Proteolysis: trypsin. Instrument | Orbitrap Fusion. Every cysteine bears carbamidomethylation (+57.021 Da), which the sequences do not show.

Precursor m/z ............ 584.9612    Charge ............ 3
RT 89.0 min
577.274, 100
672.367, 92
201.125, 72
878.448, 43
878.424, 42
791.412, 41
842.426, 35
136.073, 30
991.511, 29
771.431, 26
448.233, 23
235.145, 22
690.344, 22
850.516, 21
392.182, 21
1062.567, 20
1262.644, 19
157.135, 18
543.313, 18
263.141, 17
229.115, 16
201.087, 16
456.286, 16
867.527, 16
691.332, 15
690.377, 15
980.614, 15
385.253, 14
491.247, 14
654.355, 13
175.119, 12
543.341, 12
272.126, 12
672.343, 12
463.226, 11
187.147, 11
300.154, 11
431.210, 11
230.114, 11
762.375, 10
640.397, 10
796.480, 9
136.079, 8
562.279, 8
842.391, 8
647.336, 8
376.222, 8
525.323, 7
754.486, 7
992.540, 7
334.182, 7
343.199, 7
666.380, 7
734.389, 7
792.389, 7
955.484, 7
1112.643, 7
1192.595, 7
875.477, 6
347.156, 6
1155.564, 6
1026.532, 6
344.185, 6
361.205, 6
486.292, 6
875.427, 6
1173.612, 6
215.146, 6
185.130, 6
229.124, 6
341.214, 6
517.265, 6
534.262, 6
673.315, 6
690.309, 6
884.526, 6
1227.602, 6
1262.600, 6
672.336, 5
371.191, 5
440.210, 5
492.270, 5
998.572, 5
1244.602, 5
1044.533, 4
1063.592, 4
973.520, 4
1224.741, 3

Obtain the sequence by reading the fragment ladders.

At charge 3+, a precursor m/z of 584.9612 gives a neutral mass of 1751.862 Da.

y ladder, read from the C-terminal end, beginning with water plus a proton (19.018):
y1 175.119: +156.101 = R
y2 361.205: +186.086 = W
y3 448.233: +87.028 = S
y4 577.274: +129.041 = E
y5 690.344: +113.070 = L/I
y6 791.412: +101.068 = T
y7 878.448: +87.036 = S
y9 1062.567: +184.119 = possibly A + L/I (order not shown)
y11 1262.644: +200.077 = possibly A + E (order not shown)
From the last y ion up to MH+: 490.23 = a stretch that the mass alone does not identify

We read the b series from the N-terminus, starting from a proton (1.007):
b2 229.115: +228.108 = possibly D + L/I, or E + V, or M + P (order not shown)
b3 392.182: +163.067 = Y
b4 491.247: +99.065 = V
b5 562.279: +71.032 = A
b6 691.332: +129.053 = E
b7 762.375: +71.043 = A

Across the two ladders, b 762.375 to the complement of y 878.448: 113.05 = L/I

These singly charged ions give only part of the sequence: <gap 228.108>YVAEALSTLESWR. L = Leu or Ile.

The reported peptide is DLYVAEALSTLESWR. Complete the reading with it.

228.108: DL, 228.111 by calculation
Calculated mass 1751.873 Da; observed 1751.862 Da.

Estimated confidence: 99%
Peak identities: [(136.073, "imm Y"), (157.135, "int(AL-28)"), (175.119, "y_1"), (185.130, "int(AL)"), (201.087, "int(AE)"), (201.125, "a_2"), (229.115, "b_2"), (235.145, "int(YV-28)"), (263.141, "int(YV)"), (272.126, "int(AEA)"), (300.154, "int(VAE)"), (344.185, "int(TLE)"), (361.205, "y_2"), (371.191, "int(VAEA)"), (376.222, "int(LYV)"), (392.182, "b_3"), (431.210, "y_3-17"), (448.233, "y_3"), (491.247, "b_4"), (562.279, "b_5"), (577.274, "y_4"), (672.343, "y_5-18"), (673.315, "b_6-18"), (690.344, "y_5"), (691.332, "b_6"), (762.375, "b_7"), (791.412, "y_6"), (878.448, "y_7"), (973.520, "y_8-18"), (991.511, "y_8"), (1044.533, "y_9-18"), (1062.567, "y_9"), (1173.612, "y_10-18"), (1262.644, "y_11")]